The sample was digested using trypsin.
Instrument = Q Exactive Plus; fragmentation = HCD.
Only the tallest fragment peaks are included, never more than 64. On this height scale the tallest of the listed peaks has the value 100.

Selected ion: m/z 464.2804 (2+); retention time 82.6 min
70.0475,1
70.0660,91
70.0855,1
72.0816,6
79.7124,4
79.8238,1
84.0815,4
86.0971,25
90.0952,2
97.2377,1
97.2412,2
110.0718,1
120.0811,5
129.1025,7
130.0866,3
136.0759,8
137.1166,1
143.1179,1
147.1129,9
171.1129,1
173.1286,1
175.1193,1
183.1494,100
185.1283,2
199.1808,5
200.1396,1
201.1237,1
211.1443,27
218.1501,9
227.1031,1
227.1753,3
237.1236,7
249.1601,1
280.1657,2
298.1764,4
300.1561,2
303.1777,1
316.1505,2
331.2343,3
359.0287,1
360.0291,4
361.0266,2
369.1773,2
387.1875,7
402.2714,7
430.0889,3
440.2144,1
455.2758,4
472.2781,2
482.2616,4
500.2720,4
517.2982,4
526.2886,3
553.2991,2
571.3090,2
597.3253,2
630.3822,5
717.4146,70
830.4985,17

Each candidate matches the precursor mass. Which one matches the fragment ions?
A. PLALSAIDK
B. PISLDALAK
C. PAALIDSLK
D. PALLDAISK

PISLDALAK, candidate B. Matched b and y fragment ions: 4 for A, 12 for B, 2 for C and 2 for D.

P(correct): 99%
Annotation: 147.1129: y(1)+; 218.1501: y(2)+; 331.2343: y(3)+; 402.2714: y(4)+; 517.2982: y(5)+; 630.3822: y(6)+; 717.4146: y(7)+; 830.4985: y(8)+; 211.1443: b(2)+; 298.1764: b(3)+; 526.2886: b(5)+; 597.3253: b(6)+; 129.1025: y(1)-H2O+; 130.0866: y(1)-NH3+; 200.1396: y(2)-H2O+; 201.1237: y(2)-NH3+; 500.2720: y(5)-NH3+; 280.1657: b(3)-H2O+; 183.1494: a(2)+; 455.2758: prec-H2O++; 185.1283: internal AL; 300.1561: internal LDA; 316.1505: internal SLD; 387.1875: internal SLDA; 70.0660: imm(P); 84.0815: imm(K-NH3); 86.0971: imm(L/I)